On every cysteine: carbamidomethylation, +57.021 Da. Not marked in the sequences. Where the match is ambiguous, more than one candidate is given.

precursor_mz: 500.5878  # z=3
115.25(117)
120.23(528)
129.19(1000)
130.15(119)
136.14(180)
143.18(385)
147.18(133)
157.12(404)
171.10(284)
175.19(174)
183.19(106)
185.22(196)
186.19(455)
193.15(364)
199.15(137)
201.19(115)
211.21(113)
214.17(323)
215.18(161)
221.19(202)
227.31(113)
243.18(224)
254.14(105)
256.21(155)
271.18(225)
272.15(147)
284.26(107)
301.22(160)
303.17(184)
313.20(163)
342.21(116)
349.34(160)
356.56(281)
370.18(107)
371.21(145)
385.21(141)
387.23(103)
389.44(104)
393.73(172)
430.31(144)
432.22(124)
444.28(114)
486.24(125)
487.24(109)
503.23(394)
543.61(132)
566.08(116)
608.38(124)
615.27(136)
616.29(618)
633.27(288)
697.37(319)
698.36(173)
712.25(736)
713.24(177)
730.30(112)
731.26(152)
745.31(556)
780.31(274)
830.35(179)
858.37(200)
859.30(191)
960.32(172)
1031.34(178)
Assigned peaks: 147.18 (y(1) +K); 284.26 (y(2) +H); 371.21 (y(3) +S); 186.19 (y(3)(2+)); 486.24 (y(4) +D); 615.27 (y(5) +E); 712.25 (y(6) +P); 430.31 (y(7)(2+) +F); 960.32 (y(8) +T); 1031.34 (y(9) +A); 566.08 (y(10)(2+) +V); 157.12 (b(2) +GV); 271.18 (b(3) +N); 370.18 (b(4) +V); 254.14 (b(3)-17); 243.18 (a(3)); 129.19 (a(2) or y(1)-18); 120.23 (F immonium); 713.24 (y(6) M+1)
What it could be:
1. GVNVVATFPEDSHK (confidence 0.99)
Modifications: none
Precursor error: -0.0 ppm
Share of listed intensity explained: 37%
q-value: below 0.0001
Order not shown by the fragments: G1-V2

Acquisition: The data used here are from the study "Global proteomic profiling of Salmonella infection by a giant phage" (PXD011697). Sample organism: Salmonella phage SPN3US. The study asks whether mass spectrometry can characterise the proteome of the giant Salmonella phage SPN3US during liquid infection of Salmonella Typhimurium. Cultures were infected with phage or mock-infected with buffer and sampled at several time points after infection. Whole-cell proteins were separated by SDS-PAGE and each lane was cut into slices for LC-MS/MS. Recorded for this sample: material: cells; medium: M9CA medium with glucose. The proteins were cleaved with trypsin. These spectra were measured on Orbitrap Fusion Lumos. Low-resolution MS/MS; allow 0.5 m/z on fragment masses.